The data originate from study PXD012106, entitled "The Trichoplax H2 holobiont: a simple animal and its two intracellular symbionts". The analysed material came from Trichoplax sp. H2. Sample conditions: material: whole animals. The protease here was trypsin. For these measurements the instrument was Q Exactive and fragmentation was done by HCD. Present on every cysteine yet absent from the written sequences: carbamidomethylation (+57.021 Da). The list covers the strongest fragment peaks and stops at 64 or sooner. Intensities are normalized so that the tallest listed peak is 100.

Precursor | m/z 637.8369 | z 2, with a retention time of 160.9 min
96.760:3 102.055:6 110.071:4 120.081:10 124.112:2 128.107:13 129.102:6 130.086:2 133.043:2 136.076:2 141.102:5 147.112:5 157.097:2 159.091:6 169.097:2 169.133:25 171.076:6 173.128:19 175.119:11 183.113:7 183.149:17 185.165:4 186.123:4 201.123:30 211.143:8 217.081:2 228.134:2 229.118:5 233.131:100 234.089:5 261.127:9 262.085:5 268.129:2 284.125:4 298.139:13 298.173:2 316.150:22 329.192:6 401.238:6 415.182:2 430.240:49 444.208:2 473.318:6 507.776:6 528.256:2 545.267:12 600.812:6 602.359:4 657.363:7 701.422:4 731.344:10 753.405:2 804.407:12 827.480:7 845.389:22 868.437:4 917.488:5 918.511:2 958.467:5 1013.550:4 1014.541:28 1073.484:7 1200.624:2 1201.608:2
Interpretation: M[Oxidation]IPISENLVDK
Reliability: near certain, 99%
Modified residues: oxidation on M1 | Formula: C55H95N13O19S | Monoisotopic mass: 1273.6588 Da | Mass error: +0.4 ppm | Protein match: Xaa-Pro aminopeptidase 1 (TRIADDRAFT_64367, B3SBN7) | Location: 171-181 | Measured neutral mass: 1273.659 Da
Assignments:
ion	m/z
y_1	147.112
y_7	804.407
y_8	917.488
y_9	1014.541
y_9++	507.776
b_2	261.127
y_1-H2O	129.102
y_1-NH3	130.086
a_2	233.131
ISEN internal	444.208
imm(E)	102.055
Likely interfering peptide: LPSTELAPGESEVEGLKR/3 at m/z 638.01, with y_1 175.119, b_2 211.143, b_3 298.173, y_4 473.318, y_5 602.359, y_11 1200.624